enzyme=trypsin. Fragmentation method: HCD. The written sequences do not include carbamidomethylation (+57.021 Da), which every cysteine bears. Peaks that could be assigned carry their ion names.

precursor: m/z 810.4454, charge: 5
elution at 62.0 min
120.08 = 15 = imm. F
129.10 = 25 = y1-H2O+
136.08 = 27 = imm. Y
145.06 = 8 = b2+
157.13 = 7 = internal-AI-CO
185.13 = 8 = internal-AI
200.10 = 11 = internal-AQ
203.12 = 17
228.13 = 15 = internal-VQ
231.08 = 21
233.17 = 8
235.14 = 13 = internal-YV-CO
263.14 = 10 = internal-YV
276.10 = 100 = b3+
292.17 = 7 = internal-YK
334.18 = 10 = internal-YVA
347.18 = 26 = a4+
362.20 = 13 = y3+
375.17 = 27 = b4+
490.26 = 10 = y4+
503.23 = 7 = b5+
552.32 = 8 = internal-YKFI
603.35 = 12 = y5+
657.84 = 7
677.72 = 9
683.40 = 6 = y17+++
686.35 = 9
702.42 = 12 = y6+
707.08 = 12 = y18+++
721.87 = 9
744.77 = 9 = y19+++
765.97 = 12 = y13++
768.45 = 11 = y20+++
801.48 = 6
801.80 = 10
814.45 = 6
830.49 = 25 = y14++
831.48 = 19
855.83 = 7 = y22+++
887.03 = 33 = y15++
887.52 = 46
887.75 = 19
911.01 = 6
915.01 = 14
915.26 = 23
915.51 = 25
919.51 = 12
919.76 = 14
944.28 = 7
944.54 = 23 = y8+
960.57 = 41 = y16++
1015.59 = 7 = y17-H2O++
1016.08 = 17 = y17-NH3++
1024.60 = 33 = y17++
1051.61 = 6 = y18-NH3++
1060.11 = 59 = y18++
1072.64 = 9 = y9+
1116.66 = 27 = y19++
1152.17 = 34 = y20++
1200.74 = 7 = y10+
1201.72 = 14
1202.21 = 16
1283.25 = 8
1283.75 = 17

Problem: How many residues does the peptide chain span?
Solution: 35 residues.

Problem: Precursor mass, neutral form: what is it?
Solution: Computed: 4047.191 Da. Method: (m/z − 1.00728) × 5.

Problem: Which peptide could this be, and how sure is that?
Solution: SGMVQTEAQYKFIYVAIAQFIETTKKKLEVLQSQK - 99%